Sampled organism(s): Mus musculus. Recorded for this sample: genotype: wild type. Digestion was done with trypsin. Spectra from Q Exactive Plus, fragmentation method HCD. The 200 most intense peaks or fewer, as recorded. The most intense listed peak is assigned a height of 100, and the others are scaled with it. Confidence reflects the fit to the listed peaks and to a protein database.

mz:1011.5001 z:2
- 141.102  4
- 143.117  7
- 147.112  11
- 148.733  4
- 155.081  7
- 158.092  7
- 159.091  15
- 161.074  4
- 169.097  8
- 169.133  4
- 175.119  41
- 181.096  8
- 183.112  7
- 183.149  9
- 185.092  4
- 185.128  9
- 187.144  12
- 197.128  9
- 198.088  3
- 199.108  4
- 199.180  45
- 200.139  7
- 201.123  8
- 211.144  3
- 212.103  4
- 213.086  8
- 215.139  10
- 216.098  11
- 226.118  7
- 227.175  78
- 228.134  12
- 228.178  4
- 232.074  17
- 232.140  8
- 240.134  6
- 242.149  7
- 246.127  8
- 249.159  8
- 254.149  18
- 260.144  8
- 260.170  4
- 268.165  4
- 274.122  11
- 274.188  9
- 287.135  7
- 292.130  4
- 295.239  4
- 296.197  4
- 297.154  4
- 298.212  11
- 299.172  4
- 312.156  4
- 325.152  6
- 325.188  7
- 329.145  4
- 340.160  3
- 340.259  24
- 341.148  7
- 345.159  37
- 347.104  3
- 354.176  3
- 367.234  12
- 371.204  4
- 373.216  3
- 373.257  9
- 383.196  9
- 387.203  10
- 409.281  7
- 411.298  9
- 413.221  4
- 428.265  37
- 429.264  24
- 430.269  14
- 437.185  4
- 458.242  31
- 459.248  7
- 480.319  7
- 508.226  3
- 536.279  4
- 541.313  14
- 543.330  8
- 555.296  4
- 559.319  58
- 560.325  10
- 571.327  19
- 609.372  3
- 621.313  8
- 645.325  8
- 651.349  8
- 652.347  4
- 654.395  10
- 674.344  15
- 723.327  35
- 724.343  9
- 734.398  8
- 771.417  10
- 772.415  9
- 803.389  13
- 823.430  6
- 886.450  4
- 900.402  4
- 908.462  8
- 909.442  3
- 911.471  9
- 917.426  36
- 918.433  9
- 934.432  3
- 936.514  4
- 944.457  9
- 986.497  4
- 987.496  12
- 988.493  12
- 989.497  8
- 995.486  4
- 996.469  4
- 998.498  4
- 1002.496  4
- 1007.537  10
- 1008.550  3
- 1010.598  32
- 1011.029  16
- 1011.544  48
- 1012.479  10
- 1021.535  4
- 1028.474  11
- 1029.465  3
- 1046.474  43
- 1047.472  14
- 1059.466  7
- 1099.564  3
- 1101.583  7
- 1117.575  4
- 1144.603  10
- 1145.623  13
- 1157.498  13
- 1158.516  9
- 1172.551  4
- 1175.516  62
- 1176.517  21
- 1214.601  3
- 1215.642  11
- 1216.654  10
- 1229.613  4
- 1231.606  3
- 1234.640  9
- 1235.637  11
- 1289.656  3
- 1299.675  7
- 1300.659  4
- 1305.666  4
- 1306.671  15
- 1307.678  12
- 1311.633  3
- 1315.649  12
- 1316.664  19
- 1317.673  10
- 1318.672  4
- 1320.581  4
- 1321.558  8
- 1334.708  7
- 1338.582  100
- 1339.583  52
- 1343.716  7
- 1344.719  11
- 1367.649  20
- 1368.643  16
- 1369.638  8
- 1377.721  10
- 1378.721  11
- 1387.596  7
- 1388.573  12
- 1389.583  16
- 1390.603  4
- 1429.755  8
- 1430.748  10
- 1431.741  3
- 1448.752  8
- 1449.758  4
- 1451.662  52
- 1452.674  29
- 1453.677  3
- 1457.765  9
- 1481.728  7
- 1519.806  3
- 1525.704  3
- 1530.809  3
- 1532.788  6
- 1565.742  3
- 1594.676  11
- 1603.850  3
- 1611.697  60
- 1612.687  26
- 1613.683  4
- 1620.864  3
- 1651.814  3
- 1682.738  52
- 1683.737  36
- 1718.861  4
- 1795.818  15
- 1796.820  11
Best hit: ILIAC[+57.0215]LYEENEDGEVVR (confidence 99%)
Mods: carbamidomethylation on C5; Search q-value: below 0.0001; Neutral mass: 2020.986 Da; Order not shown by the fragments: G13-E14
Peak assignments:
m/z 158.092: y1-NH3
m/z 175.119: y1
m/z 185.128: internal IA
m/z 199.180: a2
m/z 227.175: b2
m/z 228.178: b2 M+1
m/z 232.074: internal AC[+57.0215]
m/z 246.127: internal C[+57.0215]L-CO
m/z 274.122: internal C[+57.0215]L
m/z 274.188: y2
m/z 298.212: internal LIA
m/z 340.259: b3
m/z 345.159: internal IAC[+57.0215]
m/z 373.257: y3
m/z 411.298: b4
m/z 437.185: internal C[+57.0215]LY
m/z 458.242: internal LIAC[+57.0215]
m/z 459.248: internal LIAC[+57.0215] M+1
m/z 508.226: internal AC[+57.0215]LY
m/z 541.313: y5-H2O
m/z 543.330: a5
m/z 559.319: y5
m/z 560.325: y5 M+1
m/z 571.327: b5
m/z 674.344: y6
m/z 803.389: y7
m/z 900.402: y8-NH3
m/z 917.426: y8
m/z 918.433: y8 M+1
m/z 1002.496: precursor-H2O 2+
m/z 1046.474: y9
m/z 1047.472: y9 M+1
m/z 1157.498: y10-H2O
m/z 1175.516: y10
m/z 1176.517: y10 M+1
m/z 1320.581: y11-H2O
m/z 1321.558: y11-NH3
m/z 1338.582: y11
m/z 1339.583: y11 M+1
m/z 1451.662: y12
m/z 1452.674: y12 M+1
m/z 1453.677: y12 M+2
m/z 1594.676: y13-NH3
m/z 1611.697: y13
m/z 1612.687: y13 M+1
m/z 1613.683: y13 M+2
m/z 1682.738: y14
m/z 1683.737: y14 M+1
m/z 1795.818: y15
m/z 1796.820: y15 M+1